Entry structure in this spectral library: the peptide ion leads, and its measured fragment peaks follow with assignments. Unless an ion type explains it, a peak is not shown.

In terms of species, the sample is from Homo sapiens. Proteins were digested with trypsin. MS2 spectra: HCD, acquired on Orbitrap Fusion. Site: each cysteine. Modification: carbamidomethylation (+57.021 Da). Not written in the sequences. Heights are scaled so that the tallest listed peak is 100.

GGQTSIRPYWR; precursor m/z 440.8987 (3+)
    {136.076, 66} (imm(Y))
    {158.093, 8} (y1-NH3+)
    {159.092, 20} (imm(W))
    {175.119, 42} (y1+)
    {243.110, 9} (b3+)
    {311.162, 7} (y4++)
    {344.172, 10} (y2-NH3+)
    {357.223, 7} (internal SIR)
    {361.201, 9} (y2+)
    {389.213, 17} (y5++)
    {445.755, 22} (y6++)
    {458.273, 8} (internal TSIR)
    {489.270, 71} (y7++)
    {524.260, 9} (y3+)
    {530.791, 11} (y8-H2O++)
    {531.285, 8} (y8-NH3++)
    {539.794, 95} (y8++)
    {595.313, 51} (y9-NH3++)
    {603.821, 19} (y9++)
    {621.316, 100} (y4+)
    {760.389, 27} (y5-NH3+)
    {873.472, 11} (y6-NH3+)
    {960.515, 10} (y7-NH3+)
P(correct): 99%

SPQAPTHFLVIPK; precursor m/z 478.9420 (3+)
    {120.081, 39} (imm(F))
    {129.102, 35} (y1-H2O+)
    {130.087, 11} (y1-NH3+)
    {147.113, 28} (y1+)
    {157.097, 30} (a2+)
    {185.092, 14} (b2+)
    {226.155, 23} (y2-H2O+)
    {227.139, 4} (y2-NH3+)
    {244.166, 100} (y2+)
    {295.140, 4} (b3-H2O+)
    {297.156, 10} (internal PQA)
    {336.168, 4} (internal PTH)
    {357.250, 8} (y3+)
    {360.180, 4} (b7++)
    {360.229, 10} (internal FLV)
    {427.269, 5} (y7++)
    {433.713, 5} (b8++)
    {456.323, 4} (y4+)
    {483.237, 6} (internal PTHF)
    {490.250, 8} (b9++)
    {497.285, 7} (internal HFLV)
    {526.318, 6} (y9++)
    {564.285, 4} (b6-H2O+)
    {569.399, 5} (y5+)
    {582.297, 4} (b6+)
    {596.323, 13} (b11++)
    {632.316, 7} (internal PQAPTH)
    {701.337, 4} (b7-H2O+)
    {716.467, 9} (y6+)
    {853.528, 5} (y7+)
    {1051.624, 5} (y9+)
P(correct): 99%

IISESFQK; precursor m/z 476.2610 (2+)
    {120.081, 18} (imm(F))
    {129.102, 26} (y1-H2O+)
    {130.086, 10} (y1-NH3+)
    {147.113, 19} (y1+)
    {199.181, 85} (a2+)
    {227.176, 13} (b2+)
    {257.161, 13} (y2-H2O+)
    {258.145, 33} (y2-NH3+)
    {275.171, 16} (y2+)
    {286.104, 17} (internal SES-H2O)
    {304.114, 19} (internal SES)
    {319.667, 20} (y5++)
    {363.168, 7} (internal SFQ)
    {422.243, 14} (y3+)
    {492.249, 4} (y4-NH3+)
    {509.272, 26} (y4+)
    {620.309, 7} (y5-H2O+)
    {621.296, 8} (y5-NH3+)
    {638.326, 50} (y5+)
    {707.339, 7} (y6-H2O+)
    {725.348, 100} (y6+)
    {838.429, 21} (y7+)
P(correct): 99%

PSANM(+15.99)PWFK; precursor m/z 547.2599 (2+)
    {120.081, 45} (imm(F))
    {129.102, 55} (y1-H2O+)
    {130.086, 25} (y1-NH3+)
    {147.112, 26} (y1+)
    {157.097, 34} (a2+)
    {159.091, 17} (imm(W))
    {167.081, 13} (b2-H2O+)
    {185.092, 25} (b2+)
    {228.136, 8} (a3+)
    {238.119, 7} (b3-H2O+)
    {273.120, 12} (internal SAN)
    {294.182, 21} (y2+)
    {370.173, 12} (b4+)
    {420.155, 8} (internal SANM(+15.99))
    {431.207, 14} (internal PWF)
    {453.210, 14} (b5-CH4SO+)
    {480.261, 8} (y3+)
    {500.182, 10} (b5-NH3+)
    {517.210, 21} (b5+)
    {538.261, 8} (prec-H2O++)
    {550.262, 12} (b6-CH4SO+)
    {577.313, 77} (y4+)
    {660.356, 14} (y5-CH4SO+)
    {724.346, 11} (y5+)
    {736.338, 9} (b7-CH4SO+)
    {774.397, 23} (y6-CH4SO+)
    {838.396, 16} (y6+)
    {845.431, 43} (y7-CH4SO+)
    {909.439, 29} (y7+)
    {932.466, 100} (y8-CH4SO+)
    {996.460, 66} (y8+)
P(correct): 99%

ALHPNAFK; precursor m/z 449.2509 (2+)
    {120.080, 43} (imm(F))
    {129.102, 95} (y1-H2O+)
    {130.086, 41} (y1-NH3+)
    {147.113, 53} (y1+)
    {157.133, 21} (a2+)
    {283.141, 61} (internal PNA)
    {294.182, 18} (y2+)
    {304.176, 23} (b3-H2O+)
    {322.187, 34} (b3+)
    {365.217, 18} (y3+)
    {430.209, 14} (internal PNAF)
    {479.264, 11} (y4+)
    {533.290, 15} (b5+)
    {576.314, 100} (y5+)
    {604.318, 16} (b6+)
P(correct): 99%

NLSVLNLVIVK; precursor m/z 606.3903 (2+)
    {129.102, 30} (y1-H2O+)
    {130.086, 6} (y1-NH3+)
    {147.112, 14} (y1+)
    {200.139, 100} (a2+)
    {211.108, 9} (b2-NH3+)
    {228.135, 38} (b2+)
    {246.181, 10} (y2+)
    {297.156, 28} (b3-H2O+)
    {327.202, 17} (internal VLN)
    {341.218, 11} (internal LNL)
    {359.265, 18} (y3+)
    {396.224, 8} (b4-H2O+)
    {440.284, 18} (internal VLNL)
    {458.331, 10} (y4+)
    {509.310, 8} (b5-H2O+)
    {527.319, 18} (b5+)
    {685.464, 19} (y6+)
    {798.540, 32} (y7+)
    {897.615, 13} (y8+)
    {984.651, 56} (y9+)
P(correct): 99%